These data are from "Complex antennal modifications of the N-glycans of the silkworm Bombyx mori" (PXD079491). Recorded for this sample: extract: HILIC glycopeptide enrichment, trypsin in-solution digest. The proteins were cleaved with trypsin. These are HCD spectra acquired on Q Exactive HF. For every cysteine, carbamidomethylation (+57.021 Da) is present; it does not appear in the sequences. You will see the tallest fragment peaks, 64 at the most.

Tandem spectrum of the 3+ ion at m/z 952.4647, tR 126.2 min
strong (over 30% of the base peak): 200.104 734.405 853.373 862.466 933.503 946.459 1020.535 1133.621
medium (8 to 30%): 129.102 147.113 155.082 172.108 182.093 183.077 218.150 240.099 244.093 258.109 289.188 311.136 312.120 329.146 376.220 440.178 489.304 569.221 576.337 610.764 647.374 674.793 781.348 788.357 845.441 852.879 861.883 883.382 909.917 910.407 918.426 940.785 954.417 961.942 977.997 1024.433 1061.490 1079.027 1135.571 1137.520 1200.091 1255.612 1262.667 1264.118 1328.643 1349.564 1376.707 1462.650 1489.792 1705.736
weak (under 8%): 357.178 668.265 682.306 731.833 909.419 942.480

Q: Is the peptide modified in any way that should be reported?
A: No.

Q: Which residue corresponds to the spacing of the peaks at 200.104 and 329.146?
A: The interval measures 129.042 and matches glutamate (E), residue mass 129.043.

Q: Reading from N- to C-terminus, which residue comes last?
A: Lysine, written K.

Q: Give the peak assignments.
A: {"y1": 147.11, "y2": 218.15, "y3": 289.19, "y4": 376.22, "y5": 489.30, "y6": 576.34, "y7": 647.37, "y8": 734.41, "y9": 862.47, "y10": 933.50, "y11": 1020.54, "y12": 1133.62, "y13": 1262.67, "y14": 1376.71, "y15": 1489.79, "y18 2+": 942.48, "y19 2+": 978.00, "y21 2+": 1079.03, "y22 2+": 1135.57, "y23 2+": 1200.09, "y24 2+": 1264.12, "y25 2+": 1328.64, "b2": 200.10, "b3": 329.15, "b15 2+": 861.88, "b16 2+": 918.43, "b17 2+": 961.94, "b19 2+": 1061.49, "y1-H2O": 129.10, "y9-NH3": 845.44, "y24-NH3 2+": 1255.61, "b2-H2O": 182.09, "b2-NH3": 183.08, "b3-H2O": 311.14, "b3-NH3": 312.12, "b4-NH3": 440.18, "b5-NH3": 569.22, "b6-NH3": 682.31, "b8-H2O": 883.38, "b9-H2O": 954.42, "b11-H2O 2+": 610.76, "b12-NH3": 1349.56, "b12-H2O 2+": 674.79, "b13-NH3": 1462.65, "b13-NH3 2+": 731.83, "b14-H2O 2+": 788.36, "b15-NH3": 1705.74, "b15-H2O 2+": 852.88, "b15-NH3 2+": 853.37, "b16-H2O 2+": 909.42, "b16-NH3 2+": 909.92, "a2": 172.11, "p-H2O 3+": 946.46, "int(EQ-H2O)": 240.10, "int(NE)": 244.09, "int(EQ)": 258.11, "int(LNE)": 357.18}

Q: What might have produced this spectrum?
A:
* QAEQELSDAHEQLNELSAQSASLSAAK (0.99)

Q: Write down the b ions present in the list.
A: b2, b3, b15, b16, b17 and b19.

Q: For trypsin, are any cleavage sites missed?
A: No missed sites.

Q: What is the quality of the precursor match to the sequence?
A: Computed m/z 952.4600, giving +5.0 ppm error.

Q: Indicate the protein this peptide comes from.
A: Myosin heavy chain, muscle (A0A8R2LWZ0), residues 1706 to 1732 (other genes whose proteins hold it: 26).